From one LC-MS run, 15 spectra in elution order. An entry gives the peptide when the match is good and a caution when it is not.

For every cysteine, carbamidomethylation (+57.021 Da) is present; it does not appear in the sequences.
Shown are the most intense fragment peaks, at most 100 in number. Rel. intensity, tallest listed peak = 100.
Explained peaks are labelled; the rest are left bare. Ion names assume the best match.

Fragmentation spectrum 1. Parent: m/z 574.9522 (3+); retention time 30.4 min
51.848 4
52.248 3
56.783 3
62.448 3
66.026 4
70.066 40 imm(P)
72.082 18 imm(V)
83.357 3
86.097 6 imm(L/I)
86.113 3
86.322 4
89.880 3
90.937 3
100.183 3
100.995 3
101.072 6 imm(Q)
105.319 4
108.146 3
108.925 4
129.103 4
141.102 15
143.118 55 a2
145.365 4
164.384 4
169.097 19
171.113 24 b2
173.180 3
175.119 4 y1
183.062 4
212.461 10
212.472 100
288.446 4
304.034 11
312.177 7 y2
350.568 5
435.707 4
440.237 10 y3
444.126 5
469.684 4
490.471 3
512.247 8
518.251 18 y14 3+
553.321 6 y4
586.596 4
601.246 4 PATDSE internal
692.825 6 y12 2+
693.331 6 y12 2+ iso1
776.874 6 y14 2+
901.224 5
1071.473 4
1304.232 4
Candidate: AVPATDSESPSQIQHR (fairly confident)
Modifications: none
Explained intensity: 44%
Taxon: Cryptococcus neoformans

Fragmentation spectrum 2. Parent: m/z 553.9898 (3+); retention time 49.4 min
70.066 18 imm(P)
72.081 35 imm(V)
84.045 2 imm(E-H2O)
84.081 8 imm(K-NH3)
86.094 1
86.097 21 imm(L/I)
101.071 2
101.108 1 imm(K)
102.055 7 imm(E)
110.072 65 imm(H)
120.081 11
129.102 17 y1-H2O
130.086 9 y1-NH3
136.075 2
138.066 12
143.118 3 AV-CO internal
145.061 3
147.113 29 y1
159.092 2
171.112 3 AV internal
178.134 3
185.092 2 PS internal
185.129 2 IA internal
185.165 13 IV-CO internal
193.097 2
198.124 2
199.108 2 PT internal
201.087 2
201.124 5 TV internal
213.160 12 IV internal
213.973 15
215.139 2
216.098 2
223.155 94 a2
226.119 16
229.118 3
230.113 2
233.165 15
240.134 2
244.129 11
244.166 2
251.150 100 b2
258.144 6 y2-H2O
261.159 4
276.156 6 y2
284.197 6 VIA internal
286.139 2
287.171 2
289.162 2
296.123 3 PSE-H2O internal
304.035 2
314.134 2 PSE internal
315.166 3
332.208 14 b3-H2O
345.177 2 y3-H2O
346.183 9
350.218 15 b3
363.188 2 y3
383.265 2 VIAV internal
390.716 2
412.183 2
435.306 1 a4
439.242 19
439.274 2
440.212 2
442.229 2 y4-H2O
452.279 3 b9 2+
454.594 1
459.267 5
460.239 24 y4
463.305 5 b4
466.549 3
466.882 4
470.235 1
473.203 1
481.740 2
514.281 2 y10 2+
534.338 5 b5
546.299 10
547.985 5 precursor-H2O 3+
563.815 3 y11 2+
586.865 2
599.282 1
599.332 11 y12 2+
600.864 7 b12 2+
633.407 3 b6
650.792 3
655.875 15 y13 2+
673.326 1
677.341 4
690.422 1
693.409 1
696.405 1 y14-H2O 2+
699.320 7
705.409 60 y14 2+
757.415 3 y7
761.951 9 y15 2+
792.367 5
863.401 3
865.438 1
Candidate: HIVIAVGGRPTVPSEK (confident)
Modifications: none
Explained intensity: 75%
Taxon: Cryptococcus neoformans

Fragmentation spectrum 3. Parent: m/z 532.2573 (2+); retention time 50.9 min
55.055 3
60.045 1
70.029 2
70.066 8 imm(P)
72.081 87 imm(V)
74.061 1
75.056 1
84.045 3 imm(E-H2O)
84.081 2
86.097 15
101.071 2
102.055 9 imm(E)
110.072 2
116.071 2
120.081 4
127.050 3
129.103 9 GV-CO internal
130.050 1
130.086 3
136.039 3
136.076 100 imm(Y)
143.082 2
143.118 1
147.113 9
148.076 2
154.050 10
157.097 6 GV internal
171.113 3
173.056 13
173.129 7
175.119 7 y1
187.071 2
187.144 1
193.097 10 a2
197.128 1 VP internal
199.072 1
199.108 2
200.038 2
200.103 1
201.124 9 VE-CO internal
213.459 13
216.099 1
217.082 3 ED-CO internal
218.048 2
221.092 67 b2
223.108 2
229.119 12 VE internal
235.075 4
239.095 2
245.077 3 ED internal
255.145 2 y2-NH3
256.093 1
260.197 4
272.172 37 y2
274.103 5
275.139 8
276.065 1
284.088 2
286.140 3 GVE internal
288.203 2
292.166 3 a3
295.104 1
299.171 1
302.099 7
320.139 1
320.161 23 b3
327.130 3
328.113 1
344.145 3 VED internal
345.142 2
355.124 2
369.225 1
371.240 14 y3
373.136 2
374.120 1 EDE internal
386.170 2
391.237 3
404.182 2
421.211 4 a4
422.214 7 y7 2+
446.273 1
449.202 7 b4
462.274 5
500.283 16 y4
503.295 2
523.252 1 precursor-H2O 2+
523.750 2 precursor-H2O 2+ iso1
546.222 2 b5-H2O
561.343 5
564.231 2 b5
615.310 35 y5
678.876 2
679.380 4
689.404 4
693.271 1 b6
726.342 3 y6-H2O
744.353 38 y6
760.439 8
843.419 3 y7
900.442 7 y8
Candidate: YGVEDEVPR (confident)
Modifications: none
Explained intensity: 72%
Taxon: Cryptococcus neoformans

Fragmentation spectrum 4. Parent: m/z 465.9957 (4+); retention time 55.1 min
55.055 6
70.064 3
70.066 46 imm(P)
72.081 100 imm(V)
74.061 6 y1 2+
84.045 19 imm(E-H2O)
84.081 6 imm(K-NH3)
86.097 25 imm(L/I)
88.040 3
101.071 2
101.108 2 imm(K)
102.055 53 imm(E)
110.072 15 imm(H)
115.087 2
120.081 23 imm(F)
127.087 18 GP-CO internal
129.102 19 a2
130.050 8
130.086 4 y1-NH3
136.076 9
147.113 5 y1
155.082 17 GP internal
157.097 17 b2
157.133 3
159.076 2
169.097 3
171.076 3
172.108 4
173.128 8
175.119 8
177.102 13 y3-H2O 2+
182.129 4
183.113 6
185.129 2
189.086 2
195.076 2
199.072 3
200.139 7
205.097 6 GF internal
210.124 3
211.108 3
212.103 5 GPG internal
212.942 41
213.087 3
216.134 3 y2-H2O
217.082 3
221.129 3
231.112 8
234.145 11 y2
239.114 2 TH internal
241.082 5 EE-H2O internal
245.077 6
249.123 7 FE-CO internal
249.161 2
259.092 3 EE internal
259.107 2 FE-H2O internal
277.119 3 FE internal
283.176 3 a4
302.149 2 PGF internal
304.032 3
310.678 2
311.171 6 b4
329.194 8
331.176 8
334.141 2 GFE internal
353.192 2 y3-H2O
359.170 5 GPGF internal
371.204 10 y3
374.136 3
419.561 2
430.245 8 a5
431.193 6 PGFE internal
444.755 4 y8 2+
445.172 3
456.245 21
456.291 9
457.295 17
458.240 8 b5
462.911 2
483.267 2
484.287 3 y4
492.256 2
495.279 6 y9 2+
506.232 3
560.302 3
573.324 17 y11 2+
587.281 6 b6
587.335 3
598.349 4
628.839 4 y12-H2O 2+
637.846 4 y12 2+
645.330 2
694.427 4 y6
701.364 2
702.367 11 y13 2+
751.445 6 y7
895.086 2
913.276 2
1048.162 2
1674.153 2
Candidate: VGPGFEEGVTHGPLIHSK (confident)
Modifications: none
Explained intensity: 67%
Taxon: Cryptococcus neoformans

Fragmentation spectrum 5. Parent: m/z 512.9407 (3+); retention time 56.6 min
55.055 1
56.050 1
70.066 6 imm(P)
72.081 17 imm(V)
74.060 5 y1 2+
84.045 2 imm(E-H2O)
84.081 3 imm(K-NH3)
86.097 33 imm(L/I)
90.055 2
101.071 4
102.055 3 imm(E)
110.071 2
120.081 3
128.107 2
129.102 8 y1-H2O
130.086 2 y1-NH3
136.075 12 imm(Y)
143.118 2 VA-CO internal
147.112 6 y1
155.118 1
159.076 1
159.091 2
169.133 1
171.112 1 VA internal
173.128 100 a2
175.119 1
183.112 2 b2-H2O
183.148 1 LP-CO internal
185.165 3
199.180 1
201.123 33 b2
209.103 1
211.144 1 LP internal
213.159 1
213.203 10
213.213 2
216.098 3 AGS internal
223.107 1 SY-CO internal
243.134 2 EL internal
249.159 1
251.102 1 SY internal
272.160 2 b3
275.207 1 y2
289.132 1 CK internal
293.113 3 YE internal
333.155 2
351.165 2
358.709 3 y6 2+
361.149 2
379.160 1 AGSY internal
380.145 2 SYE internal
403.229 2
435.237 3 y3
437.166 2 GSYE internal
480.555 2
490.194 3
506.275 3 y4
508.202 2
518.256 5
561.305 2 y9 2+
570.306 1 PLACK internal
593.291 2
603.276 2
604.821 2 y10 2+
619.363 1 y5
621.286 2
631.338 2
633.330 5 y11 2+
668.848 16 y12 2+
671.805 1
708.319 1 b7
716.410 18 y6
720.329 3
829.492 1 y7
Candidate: TVAGSYELPLACKK (confident)
Modifications: only the fixed ones
Explained intensity: 81%
Taxon: Cryptococcus neoformans

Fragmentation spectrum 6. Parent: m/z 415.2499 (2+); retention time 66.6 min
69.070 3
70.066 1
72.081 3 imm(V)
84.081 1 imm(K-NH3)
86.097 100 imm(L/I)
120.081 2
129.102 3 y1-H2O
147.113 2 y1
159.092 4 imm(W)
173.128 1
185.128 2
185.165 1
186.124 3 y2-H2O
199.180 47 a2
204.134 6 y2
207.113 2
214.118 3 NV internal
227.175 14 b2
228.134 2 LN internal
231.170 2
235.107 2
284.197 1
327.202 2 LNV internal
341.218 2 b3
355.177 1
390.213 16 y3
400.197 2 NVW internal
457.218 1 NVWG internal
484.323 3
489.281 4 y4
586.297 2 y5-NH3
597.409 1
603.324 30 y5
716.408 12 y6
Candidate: ILNVWGK (confident)
Modifications: none
Explained intensity: 92%
Taxon: Cryptococcus neoformans

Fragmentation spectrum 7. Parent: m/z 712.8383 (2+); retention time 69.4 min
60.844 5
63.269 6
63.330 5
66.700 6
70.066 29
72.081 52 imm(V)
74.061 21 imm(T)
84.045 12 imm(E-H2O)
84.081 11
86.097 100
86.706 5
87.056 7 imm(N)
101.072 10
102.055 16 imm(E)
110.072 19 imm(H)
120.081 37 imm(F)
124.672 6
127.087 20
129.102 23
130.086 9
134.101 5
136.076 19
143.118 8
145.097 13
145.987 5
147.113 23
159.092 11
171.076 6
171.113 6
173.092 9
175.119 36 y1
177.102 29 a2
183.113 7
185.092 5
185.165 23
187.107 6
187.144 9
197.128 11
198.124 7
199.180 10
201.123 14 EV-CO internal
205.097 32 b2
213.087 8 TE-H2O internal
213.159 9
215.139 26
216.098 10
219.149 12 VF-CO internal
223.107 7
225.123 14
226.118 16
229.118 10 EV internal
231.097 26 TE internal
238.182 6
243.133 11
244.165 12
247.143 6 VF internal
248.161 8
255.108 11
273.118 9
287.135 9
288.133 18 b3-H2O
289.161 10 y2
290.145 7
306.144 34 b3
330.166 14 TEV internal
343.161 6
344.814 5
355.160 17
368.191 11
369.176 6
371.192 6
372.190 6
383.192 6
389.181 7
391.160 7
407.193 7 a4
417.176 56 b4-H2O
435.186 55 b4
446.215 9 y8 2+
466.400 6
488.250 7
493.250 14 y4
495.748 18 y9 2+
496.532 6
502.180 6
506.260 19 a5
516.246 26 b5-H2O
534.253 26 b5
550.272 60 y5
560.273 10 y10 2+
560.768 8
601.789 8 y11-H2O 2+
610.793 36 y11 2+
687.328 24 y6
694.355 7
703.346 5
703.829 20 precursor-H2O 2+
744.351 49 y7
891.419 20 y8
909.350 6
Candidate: GFTEVFGHGGFNR (confident)
Modifications: none
Explained intensity: 55%
Taxon: Cryptococcus neoformans

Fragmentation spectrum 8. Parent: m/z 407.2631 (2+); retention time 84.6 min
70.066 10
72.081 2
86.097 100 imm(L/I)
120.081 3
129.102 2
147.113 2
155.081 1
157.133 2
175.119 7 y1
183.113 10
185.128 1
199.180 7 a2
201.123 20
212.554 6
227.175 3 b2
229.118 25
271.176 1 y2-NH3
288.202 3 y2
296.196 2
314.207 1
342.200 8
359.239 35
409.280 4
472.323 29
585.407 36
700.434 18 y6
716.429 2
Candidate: LIGEILR (tentative) / ILIDIAR (doubtful)
Another sequence also explains some of the peaks.

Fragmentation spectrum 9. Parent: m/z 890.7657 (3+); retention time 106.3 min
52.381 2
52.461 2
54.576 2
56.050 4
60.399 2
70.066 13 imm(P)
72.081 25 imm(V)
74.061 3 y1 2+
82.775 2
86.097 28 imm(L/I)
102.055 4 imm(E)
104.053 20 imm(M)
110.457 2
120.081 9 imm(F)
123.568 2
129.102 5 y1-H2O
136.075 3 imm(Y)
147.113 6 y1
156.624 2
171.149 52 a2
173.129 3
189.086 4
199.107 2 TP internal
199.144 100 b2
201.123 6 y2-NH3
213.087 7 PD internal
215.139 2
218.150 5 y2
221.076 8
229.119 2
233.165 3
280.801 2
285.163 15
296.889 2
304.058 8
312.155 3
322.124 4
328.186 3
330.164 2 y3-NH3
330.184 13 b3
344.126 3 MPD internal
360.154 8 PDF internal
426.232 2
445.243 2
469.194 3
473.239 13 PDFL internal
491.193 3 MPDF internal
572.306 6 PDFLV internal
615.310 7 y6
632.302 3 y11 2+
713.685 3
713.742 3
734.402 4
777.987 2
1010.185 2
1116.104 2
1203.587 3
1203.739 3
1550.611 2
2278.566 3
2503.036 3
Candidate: VVMPDFLVGNYATPEM[Oxidation]FKPGNEAK (fairly confident)
Modifications: oxidation on M16
Explained intensity: 74%
Taxon: Cryptococcus neoformans

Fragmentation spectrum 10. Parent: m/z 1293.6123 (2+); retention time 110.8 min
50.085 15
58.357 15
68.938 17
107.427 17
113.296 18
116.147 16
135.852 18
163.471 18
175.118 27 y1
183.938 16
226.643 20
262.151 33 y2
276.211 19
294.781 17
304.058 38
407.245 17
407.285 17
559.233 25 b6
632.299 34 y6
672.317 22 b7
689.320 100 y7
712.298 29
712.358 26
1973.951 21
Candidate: ADGSEVLVEDVQEGDQLLGPDGTSR (fairly confident)
Modifications: none
Explained intensity: 40%
Taxon: Cryptococcus neoformans

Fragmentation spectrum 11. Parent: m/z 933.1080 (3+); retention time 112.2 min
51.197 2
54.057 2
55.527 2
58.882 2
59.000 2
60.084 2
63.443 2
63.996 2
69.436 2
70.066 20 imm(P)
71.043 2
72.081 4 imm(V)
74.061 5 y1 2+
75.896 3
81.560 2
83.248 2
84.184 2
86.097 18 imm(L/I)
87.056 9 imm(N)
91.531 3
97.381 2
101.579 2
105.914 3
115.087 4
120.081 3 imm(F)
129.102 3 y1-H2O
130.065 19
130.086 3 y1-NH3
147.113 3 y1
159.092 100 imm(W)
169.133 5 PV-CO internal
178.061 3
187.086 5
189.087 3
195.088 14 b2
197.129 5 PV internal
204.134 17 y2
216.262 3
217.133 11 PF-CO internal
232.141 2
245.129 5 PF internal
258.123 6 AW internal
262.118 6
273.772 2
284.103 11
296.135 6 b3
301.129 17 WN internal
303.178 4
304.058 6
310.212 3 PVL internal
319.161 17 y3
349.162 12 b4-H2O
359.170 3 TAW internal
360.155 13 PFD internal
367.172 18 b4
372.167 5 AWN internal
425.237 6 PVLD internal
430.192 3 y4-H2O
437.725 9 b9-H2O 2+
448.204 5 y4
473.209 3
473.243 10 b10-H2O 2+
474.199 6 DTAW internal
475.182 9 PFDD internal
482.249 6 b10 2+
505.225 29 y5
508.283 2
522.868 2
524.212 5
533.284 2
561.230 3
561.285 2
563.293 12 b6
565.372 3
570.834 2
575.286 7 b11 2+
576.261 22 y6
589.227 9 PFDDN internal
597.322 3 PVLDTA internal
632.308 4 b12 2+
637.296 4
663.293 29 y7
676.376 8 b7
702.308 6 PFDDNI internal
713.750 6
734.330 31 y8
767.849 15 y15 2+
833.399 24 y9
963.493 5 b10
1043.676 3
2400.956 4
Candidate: GHTAPVLDTAWNPFDDNIVASAGEDGK (confident)
Modifications: none
Explained intensity: 79%
Taxon: Cryptococcus neoformans

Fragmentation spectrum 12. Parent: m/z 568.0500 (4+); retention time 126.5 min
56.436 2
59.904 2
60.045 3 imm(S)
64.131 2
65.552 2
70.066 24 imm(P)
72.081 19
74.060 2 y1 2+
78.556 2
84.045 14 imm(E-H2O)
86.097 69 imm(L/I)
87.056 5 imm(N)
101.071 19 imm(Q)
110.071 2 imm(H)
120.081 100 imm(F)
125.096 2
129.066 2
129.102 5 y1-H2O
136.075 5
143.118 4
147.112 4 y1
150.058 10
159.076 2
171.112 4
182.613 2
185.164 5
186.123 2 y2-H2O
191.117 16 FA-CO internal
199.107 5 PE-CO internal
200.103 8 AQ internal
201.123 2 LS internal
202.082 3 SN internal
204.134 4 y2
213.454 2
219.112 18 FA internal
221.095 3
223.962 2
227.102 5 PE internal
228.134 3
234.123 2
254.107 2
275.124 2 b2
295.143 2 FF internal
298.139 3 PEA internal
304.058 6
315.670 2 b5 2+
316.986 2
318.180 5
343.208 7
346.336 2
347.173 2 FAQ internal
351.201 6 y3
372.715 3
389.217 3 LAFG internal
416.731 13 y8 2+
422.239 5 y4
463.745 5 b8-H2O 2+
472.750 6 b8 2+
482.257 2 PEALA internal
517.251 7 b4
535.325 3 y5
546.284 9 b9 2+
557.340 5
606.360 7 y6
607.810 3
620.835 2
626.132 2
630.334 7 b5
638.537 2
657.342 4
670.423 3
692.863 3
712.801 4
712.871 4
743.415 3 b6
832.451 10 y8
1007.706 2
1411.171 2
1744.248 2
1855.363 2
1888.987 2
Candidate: HHEILLSNFFAQPEALAFGK (confident)
Modifications: none
Explained intensity: 74%
Taxon: Cryptococcus neoformans

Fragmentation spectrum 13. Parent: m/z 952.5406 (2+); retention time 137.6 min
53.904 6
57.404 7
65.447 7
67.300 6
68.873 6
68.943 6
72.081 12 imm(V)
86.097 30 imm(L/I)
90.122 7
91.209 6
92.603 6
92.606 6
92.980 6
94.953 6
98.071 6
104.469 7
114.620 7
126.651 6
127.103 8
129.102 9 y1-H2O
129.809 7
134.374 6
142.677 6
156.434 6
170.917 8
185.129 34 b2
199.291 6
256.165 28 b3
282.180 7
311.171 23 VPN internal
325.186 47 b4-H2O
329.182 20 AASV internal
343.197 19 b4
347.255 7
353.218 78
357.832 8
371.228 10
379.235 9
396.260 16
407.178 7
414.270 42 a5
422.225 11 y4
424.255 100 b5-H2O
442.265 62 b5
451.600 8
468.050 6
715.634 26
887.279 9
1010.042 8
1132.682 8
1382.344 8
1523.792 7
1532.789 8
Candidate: LAASVPNLFILETLSSTK (fairly confident)
Modifications: none
Explained intensity: 54%
Taxon: Cryptococcus neoformans

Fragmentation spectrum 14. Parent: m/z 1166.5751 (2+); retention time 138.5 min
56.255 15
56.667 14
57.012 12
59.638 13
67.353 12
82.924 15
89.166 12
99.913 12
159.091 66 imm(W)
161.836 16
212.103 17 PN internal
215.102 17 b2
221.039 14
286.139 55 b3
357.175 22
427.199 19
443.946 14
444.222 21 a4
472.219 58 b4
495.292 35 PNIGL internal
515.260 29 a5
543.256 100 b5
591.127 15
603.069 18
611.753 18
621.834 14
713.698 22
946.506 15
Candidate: DVAWAPNIGLPGMYIASASQDR (tentative)

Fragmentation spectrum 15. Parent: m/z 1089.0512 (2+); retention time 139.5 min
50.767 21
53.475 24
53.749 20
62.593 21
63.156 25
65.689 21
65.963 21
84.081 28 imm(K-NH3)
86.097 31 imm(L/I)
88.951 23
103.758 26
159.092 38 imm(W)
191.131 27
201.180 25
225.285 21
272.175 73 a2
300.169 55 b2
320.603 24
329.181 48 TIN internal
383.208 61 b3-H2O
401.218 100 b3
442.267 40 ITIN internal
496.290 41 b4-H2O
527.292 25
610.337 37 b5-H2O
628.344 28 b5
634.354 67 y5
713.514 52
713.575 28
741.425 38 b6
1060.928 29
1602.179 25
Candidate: WITINLPEGENFEPNYLK (fairly confident)
Modifications: none
Explained intensity: 60%
Taxon: Cryptococcus neoformans

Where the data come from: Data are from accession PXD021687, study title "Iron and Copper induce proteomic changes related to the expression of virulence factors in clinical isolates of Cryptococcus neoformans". The sample was obtained from Cryptococcus neoformans VNI. The sample: strain: clinical isolate 2807 (VNI); material: cytoplasmic protein extract of yeast cells; medium: minimal medium. Enzyme: trypsin. Source instrument: Q Exactive HF.